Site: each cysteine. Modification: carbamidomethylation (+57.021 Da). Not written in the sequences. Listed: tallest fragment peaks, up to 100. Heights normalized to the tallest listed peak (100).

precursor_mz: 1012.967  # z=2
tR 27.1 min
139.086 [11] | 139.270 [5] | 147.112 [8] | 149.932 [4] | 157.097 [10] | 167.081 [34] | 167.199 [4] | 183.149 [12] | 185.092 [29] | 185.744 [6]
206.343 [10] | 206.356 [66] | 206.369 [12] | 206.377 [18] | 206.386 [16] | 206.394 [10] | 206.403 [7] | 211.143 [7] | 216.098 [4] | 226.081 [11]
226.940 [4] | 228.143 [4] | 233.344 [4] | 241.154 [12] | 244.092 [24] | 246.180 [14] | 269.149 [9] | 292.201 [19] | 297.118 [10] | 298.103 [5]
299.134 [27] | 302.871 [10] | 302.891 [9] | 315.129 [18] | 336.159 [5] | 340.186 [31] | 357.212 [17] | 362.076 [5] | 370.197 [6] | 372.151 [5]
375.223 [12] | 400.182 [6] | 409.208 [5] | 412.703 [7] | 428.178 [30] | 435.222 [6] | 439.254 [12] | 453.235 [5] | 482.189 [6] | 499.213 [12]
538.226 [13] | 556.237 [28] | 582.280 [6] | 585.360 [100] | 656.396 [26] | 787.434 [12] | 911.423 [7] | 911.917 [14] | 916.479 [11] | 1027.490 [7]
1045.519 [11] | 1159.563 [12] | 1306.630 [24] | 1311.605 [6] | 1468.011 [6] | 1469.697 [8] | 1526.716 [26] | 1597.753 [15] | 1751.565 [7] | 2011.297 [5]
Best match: (+42.01)-AANEAGYFNEEMAPIEVK
Estimated probability: 70%
Runners-up: other 30%
Neutral mass: 2023.919 Da
Peak assignments:
147.112 y1
157.097 a2
167.081 b2-H2O
183.149 int. PI-CO
185.092 b2
211.143 int. PI
216.098 int. NE-CO
226.081 int. NE-H2O
244.092 int. NE
246.180 y2
297.118 int. ANE-H2O
299.134 b3
315.129 int. ANE
340.186 int. PIE
357.212 y3-H2O
372.151 int. NEAG
375.223 y3
400.182 a4
428.178 b4
439.254 int. PIEV
482.189 b5-NH3
499.213 b5
538.226 b6-H2O
556.237 b6
585.360 y5
656.396 y6
787.434 y7
911.917 y16-H2O++
916.479 y8
1045.519 y9
1159.563 y10
1306.630 y11
1469.697 y12
1526.716 y13
1597.753 y14

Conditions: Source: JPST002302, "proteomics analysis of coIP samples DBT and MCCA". Organism of origin: Mus musculus. Proteolysis: trypsin. For these measurements the instrument was Q Exactive and fragmentation was done by HCD.